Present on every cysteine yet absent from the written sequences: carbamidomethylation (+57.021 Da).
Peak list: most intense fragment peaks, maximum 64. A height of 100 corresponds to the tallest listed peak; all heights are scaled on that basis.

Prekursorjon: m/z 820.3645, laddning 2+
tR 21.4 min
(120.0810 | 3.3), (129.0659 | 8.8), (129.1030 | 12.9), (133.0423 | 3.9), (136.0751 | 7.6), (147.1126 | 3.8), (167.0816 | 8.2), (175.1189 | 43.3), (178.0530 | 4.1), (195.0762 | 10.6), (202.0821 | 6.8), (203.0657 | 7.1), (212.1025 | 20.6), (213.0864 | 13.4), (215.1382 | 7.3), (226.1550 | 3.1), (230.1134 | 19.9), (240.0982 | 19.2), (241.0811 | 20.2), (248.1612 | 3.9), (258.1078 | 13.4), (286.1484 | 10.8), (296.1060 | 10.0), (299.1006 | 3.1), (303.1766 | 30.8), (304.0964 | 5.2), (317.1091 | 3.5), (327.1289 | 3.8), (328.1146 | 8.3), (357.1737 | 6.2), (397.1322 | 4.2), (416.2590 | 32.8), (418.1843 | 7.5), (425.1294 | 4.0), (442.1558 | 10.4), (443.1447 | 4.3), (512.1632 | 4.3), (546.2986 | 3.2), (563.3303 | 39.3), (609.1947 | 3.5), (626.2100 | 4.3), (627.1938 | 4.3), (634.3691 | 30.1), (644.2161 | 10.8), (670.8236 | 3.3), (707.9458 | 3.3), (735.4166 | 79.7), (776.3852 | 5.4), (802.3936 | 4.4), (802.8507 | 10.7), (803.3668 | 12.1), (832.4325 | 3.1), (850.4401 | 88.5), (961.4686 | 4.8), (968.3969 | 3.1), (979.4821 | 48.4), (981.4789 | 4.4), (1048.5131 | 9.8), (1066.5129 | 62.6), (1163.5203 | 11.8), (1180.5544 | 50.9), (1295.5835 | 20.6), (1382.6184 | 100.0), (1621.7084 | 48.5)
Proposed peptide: QESDNSEDTAFIQR
Posterior probability: 0.99
Modifications: none
Mass error: +1.4 ppm
Bond coverage: 12 of 13
Protein: Vinculin (LOC552082, A0A7M7MVH9)
Residues: 663-676
Taxon: Apis mellifera
Order taken from the database: Q1-E2
Marked peaks:
(120.0810 | 3.3) [Imm-F], (129.0659 | 8.8) [?], (129.1030 | 12.9) [?], (133.0423 | 3.9) [?], (136.0751 | 7.6) [?], (147.1126 | 3.8) [?], (167.0816 | 8.2) [?], (175.1189 | 43.3) [y1], (178.0530 | 4.1) [?], (195.0762 | 10.6) [?], (202.0821 | 6.8) [int NS], (203.0657 | 7.1) [int SD], (212.1025 | 20.6) [?], (213.0864 | 13.4) [?], (215.1382 | 7.3) [?], (226.1550 | 3.1) [?], (230.1134 | 19.9) [a2], (240.0982 | 19.2) [b2-H2O], (241.0811 | 20.2) [b2-NH3], (248.1612 | 3.9) [?], (258.1078 | 13.4) [b2], (286.1484 | 10.8) [y2-NH3], (296.1060 | 10.0) [?], (299.1006 | 3.1) [int SDN-H2O], (303.1766 | 30.8) [y2], (304.0964 | 5.2) [?], (317.1091 | 3.5) [int SDN], (327.1289 | 3.8) [b3-H2O], (328.1146 | 8.3) [b3-NH3], (357.1737 | 6.2) [?], (397.1322 | 4.2) [?], (416.2590 | 32.8) [y3], (418.1843 | 7.5) [?], (425.1294 | 4.0) [?], (442.1558 | 10.4) [b4-H2O], (443.1447 | 4.3) [b4-NH3], (512.1632 | 4.3) [?], (546.2986 | 3.2) [y4-NH3], (563.3303 | 39.3) [y4], (609.1947 | 3.5) [?], (626.2100 | 4.3) [?], (627.1938 | 4.3) [?], (634.3691 | 30.1) [y5], (644.2161 | 10.8) [b6-NH3], (670.8236 | 3.3) [?], (707.9458 | 3.3) [?], (735.4166 | 79.7) [y6], (776.3852 | 5.4) [?], (802.3936 | 4.4) [?], (802.8507 | 10.7) [?], (803.3668 | 12.1) [?], (832.4325 | 3.1) [y7-H2O], (850.4401 | 88.5) [y7], (961.4686 | 4.8) [y8-H2O], (968.3969 | 3.1) [?], (979.4821 | 48.4) [y8], (981.4789 | 4.4) [?], (1048.5131 | 9.8) [y9-H2O], (1066.5129 | 62.6) [y9], (1163.5203 | 11.8) [y10-NH3], (1180.5544 | 50.9) [y10], (1295.5835 | 20.6) [y11], (1382.6184 | 100.0) [y12], (1621.7084 | 48.5) [?]

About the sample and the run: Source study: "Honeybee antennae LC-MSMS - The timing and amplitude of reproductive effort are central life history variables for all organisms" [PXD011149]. Species of origin: Apis mellifera. The study asks why honey bees selected for royal jelly production raise far more queens, focusing on sensory differences in nurse bees. Antennal proteomes of nurse bees from unselected Italian bees and royal jelly bees (3 colonies each) were compared by label-free quantification. Proteins were proteolysed with trypsin. Note that the instrument was Q Exactive.